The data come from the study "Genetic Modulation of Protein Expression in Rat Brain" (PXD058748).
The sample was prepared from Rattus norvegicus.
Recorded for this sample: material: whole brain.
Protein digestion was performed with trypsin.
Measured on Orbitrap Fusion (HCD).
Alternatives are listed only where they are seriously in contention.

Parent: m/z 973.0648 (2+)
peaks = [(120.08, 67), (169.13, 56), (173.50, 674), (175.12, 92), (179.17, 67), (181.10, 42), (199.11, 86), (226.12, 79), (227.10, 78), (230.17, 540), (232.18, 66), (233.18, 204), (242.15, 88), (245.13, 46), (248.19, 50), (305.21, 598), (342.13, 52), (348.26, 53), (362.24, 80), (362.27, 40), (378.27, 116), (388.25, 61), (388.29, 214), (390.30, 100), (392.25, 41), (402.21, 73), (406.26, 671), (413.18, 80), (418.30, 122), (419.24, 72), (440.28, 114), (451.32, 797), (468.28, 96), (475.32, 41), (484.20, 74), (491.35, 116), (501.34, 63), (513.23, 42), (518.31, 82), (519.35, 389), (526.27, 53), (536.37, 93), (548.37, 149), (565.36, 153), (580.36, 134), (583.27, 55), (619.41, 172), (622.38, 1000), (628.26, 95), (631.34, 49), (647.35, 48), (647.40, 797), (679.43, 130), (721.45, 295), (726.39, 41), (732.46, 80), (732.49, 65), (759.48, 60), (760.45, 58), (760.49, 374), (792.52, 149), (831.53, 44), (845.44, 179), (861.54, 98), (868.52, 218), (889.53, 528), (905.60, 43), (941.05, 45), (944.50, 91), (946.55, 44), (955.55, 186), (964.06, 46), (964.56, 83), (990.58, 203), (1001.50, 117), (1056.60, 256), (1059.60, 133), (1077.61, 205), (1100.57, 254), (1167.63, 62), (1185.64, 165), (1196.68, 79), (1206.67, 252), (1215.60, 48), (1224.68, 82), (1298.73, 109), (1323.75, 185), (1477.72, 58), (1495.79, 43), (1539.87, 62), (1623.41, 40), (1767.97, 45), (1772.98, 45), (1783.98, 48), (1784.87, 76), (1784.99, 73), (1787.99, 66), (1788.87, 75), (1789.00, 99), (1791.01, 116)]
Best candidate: [+304.2071]-TLQLETSFVGNK[+304.2071] - very high
Formula: C75[13C]14H147N17[15N]4O26
Error: -1.4 ppm
Matched intensity: 58%
Backbone bonds with an ion: 11 of 11
Protein's organism: Rattus norvegicus
Ion assignments: 120.08 immonium F, 242.15 int. LQ, 305.21 whole tag, 378.27 a1, 406.26 b1, 451.32 y1, 491.35 a2, 501.34 b2-H2O, 519.35 b2, 565.36 y2, 619.41 a3, 622.38 y3, 647.40 b3, 721.45 y4, 732.49 a4, 760.49 b4, 861.54 a5, 868.52 y5, 889.53 b5, 955.55 y6, 964.06 prec-H2O 2+, 964.56 prec-NH3 2+, 990.58 b6, 1056.60 y7, 1059.60 b7-H2O, 1077.61 b7, 1167.63 y8-H2O, 1185.64 y8, 1196.68 a8, 1206.67 b8-H2O, 1224.68 b8, 1298.73 y9, 1323.75 b9, 1539.87 y11